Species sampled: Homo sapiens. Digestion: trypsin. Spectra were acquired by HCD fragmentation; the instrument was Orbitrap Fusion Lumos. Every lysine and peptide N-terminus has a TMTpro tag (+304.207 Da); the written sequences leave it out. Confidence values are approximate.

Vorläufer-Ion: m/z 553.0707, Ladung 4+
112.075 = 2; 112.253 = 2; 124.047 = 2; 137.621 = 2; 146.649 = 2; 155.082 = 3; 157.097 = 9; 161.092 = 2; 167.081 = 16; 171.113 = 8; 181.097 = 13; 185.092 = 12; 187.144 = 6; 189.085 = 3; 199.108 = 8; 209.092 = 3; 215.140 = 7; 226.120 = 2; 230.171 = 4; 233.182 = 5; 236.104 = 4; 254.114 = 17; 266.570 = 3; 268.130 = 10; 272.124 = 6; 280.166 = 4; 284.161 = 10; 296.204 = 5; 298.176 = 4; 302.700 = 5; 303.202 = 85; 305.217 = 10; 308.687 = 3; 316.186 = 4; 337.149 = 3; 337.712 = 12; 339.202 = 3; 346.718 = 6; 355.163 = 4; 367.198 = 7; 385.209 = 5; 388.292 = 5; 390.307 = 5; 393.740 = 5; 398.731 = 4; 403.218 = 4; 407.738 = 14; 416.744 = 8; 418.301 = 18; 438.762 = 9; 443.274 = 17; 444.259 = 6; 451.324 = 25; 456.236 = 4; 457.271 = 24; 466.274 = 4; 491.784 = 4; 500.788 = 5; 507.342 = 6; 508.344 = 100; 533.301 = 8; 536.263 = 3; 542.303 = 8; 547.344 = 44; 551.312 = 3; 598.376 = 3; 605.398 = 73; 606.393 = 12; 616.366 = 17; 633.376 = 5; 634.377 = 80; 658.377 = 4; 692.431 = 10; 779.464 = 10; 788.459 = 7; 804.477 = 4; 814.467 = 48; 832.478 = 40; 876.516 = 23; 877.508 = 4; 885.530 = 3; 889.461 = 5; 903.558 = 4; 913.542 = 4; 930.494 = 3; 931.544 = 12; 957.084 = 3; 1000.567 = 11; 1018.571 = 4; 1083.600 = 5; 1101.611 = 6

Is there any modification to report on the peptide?
None.

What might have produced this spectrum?
* LESPTVSTLTPSSPGK: very high, 99%

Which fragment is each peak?
451.324: y1
508.344: y2
605.398: y3
303.202: y3++
692.431: y4
346.718: y4++
779.464: y5
876.516: y6
438.762: y6++
788.459: y13++
418.301: b1
547.344: b2
634.377: b3
832.478: b5
931.544: b6
1018.571: b7
337.712: y4-H2O++
616.366: b3-H2O
814.467: b5-H2O
913.542: b6-H2O
1000.567: b7-H2O
1101.611: b8-H2O
390.307: a1
903.558: a6
155.082: int(PG)
157.097: int(SP-CO)
167.081: int(SP-H2O)
171.113: int(PT-CO)
181.097: int(PT-H2O)
185.092: int(SP)
187.144: int(TL-CO)
199.108: int(PT)
215.140: int(TL)
254.114: int(PSS-H2O)
272.124: int(PSS)
280.166: int(PTV-H2O)
298.176: int(PTV)
316.186: int(TLT)
385.209: int(SPTV)
403.218: int(STLT)
305.217: tag ion

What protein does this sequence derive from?
Pyrroline-5-carboxylate reductase 2 (PYCR2, Q96C36), residues 292 to 307.